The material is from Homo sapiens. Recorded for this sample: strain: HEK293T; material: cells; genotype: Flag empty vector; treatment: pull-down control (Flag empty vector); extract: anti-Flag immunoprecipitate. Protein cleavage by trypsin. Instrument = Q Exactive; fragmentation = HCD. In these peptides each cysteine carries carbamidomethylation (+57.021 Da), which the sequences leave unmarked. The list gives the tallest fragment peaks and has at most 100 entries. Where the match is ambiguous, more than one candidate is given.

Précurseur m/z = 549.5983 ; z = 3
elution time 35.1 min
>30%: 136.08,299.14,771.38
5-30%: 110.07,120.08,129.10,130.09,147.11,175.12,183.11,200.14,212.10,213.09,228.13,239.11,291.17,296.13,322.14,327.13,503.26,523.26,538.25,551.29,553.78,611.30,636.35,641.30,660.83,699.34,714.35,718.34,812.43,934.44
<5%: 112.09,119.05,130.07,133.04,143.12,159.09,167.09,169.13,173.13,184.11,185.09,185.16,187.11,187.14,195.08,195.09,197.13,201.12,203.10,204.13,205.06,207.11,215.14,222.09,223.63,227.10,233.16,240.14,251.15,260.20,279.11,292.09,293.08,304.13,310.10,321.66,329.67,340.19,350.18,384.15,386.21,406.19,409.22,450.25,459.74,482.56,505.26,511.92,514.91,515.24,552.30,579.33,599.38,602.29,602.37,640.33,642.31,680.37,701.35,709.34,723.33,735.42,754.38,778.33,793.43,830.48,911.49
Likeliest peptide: NPDVDTSFLPDRDR (prob. 0.99)
Chemical formula: C69H107N21O26; Calculated mass: 1645.7696 Da; Intensity explained: 24%; Bonds covered: 10 of 13; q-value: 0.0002; Precursor neutral mass: 1645.773 Da; Order taken from the database: N1-P2, P10-D11, R12-D13
Peak labels:
112.09	Imm-R-NH3
120.08	Imm-F
175.12	y1
184.11	a2
195.08	b2-NH3
212.10	b2
223.63	y3^2+
310.10	b3-NH3
327.13	b3
329.67	y5^2+
386.21	y6^2+
459.74	y7^2+
503.26	y8^2+
553.78	y9^2+
602.29	y10-H2O^2+
611.30	y10^2+
641.30	y5-NH3
660.83	y11^2+
709.34	y12-H2O^2+
718.34	y12^2+
754.38	y6-NH3